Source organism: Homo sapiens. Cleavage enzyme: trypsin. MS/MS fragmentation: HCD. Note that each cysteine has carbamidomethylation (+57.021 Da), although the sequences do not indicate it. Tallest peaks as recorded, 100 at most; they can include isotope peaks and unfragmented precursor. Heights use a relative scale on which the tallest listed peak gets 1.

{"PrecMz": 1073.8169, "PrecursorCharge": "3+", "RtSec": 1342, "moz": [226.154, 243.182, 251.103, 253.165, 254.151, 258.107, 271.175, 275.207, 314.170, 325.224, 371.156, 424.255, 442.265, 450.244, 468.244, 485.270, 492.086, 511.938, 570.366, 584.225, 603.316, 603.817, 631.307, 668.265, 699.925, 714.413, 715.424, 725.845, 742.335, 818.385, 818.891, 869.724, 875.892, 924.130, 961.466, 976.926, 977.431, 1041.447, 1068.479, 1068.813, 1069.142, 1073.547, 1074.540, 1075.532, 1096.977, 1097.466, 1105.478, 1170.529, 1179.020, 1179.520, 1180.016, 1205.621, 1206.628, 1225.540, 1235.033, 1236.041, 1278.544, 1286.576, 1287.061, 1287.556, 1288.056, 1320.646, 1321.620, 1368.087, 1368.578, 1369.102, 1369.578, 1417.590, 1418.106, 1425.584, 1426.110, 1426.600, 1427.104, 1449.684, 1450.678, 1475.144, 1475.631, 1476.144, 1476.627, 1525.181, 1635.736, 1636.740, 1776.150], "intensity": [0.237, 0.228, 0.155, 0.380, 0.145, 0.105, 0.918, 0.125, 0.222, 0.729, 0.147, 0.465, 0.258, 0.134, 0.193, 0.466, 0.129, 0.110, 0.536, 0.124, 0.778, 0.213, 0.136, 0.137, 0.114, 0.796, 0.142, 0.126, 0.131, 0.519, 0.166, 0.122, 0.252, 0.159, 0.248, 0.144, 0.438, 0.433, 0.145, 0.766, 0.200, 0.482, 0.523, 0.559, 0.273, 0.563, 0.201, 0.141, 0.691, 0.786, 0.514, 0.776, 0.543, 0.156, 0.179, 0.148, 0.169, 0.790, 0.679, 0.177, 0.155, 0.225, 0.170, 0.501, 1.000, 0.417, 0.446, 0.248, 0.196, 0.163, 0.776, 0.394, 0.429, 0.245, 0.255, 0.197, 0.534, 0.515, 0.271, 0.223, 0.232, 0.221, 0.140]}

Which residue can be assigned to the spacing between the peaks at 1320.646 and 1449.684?
Spacing 129.038 -> glutamate (E), residue mass 129.043.

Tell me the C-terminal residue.
K, lysine.

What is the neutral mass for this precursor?
Multiplying (m/z − 1.00728) by 3 gives a neutral mass of 3218.429 Da.

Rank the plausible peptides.
[Carbamyl]-KVVDYSQFQESDDADEDYGRDSGPPTKK, 0.99

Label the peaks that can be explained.
a(2) 243.182
int(YS) 251.103
b(2)-H2O 253.165
b(2)-NH3 254.151
int(QE) 258.107
b(2) 271.175
y(2) 275.207
int(VVD) 314.170
int(PPTK) 424.255
b(4)-NH3 468.244
b(4) 485.270
y(5) 570.366
y(11)++ 603.316
y(11)++ 13C 603.817
b(5)-NH3 631.307
y(7) 714.413
y(15)++ 818.385
y(15)++ 13C 818.891
y(16)++ 875.892
y(18)++ 976.926
y(19)++ 1041.447
y(20)-NH3++ 1096.977
y(20)++ 1105.478
y(21)++ 1179.020
y(21)++ 13C 1179.520
y(21)++ 13C2 1180.016
y(11) 1205.621
y(11) 13C 1206.628
y(23)++ 1286.576
y(12) 1320.646
y(24)++ 1368.087
y(24)++ 13C 1368.578
y(25)++ 1425.584
y(13) 1449.684
y(13) 13C 1450.678
y(26)++ 1475.144
y(15) 1635.736
y(15) 13C 1636.740

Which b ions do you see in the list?
b2 and b4.